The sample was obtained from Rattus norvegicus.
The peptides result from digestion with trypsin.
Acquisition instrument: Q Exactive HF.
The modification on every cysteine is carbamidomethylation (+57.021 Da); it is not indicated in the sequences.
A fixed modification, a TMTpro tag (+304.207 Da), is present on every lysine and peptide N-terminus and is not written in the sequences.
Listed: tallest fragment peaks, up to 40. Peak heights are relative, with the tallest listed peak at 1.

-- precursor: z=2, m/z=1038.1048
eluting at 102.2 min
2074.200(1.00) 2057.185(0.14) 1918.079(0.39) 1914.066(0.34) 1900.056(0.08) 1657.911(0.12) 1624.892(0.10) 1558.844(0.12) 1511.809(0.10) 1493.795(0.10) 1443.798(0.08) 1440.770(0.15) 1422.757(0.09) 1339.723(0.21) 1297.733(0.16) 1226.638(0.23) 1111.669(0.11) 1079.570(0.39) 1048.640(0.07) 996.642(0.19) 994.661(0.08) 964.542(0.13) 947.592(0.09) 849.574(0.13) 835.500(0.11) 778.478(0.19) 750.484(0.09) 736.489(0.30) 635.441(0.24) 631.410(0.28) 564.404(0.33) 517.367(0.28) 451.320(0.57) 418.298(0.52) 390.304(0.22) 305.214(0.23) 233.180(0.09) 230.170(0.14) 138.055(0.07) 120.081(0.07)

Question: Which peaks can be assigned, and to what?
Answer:
y(1) 451.320
y(2) 564.404
y(3) 635.441
y(4) 736.489
y(5) 849.574
y(6) 996.642
y(7) 1111.669
y(9) 1297.733
y(11) 1558.844
y(12) 1657.911
b(1) 418.298
b(2) 517.367
b(3) 631.410
b(4) 778.478
b(5) 835.500
b(6) 964.542
b(7) 1079.570
b(8) 1226.638
b(9) 1339.723
b(10) 1440.770
b(11) 1511.809
b(12) 1624.892
b(10)-H2O 1422.757
b(11)-H2O 1493.795
a(1) 390.304
a(4) 750.484
imm(F) 120.081
whole tag 305.214

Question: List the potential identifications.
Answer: IVNFGEDFLTALK - confident